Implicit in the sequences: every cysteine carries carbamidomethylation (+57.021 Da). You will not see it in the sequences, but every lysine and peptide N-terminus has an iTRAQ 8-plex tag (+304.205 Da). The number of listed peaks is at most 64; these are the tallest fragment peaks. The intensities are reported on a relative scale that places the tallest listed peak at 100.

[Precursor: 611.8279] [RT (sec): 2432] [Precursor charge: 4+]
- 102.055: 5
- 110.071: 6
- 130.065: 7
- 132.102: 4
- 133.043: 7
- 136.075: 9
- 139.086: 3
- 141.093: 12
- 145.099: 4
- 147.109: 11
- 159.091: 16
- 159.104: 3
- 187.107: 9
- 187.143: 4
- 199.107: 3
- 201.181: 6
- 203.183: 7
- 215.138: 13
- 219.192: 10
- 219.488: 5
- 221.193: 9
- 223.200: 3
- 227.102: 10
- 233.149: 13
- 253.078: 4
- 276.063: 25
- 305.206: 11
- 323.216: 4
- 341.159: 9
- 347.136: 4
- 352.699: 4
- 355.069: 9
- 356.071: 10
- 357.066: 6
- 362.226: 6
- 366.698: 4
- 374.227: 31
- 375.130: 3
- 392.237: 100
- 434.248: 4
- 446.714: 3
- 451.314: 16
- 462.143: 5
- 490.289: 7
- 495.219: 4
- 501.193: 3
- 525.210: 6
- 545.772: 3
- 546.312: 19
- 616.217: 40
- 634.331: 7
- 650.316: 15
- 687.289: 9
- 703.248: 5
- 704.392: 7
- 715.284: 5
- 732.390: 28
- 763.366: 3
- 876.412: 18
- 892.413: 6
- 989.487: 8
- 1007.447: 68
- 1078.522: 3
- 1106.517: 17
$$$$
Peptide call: EAELEAIRPQYEEMK (0.60)
Explained peaks: 102.055 E immonium, 136.075 Y immonium, 434.248 b1, 451.314 y1, 634.331 b3

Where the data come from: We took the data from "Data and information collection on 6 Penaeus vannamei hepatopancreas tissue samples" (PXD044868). organism=Penaeus vannamei. Experimental condition: material: hepatopancreas; treatment: white spot syndrome virus infection; time: 12 h post infection. Protein digestion was performed with trypsin. Data were collected on Q Exactive HF.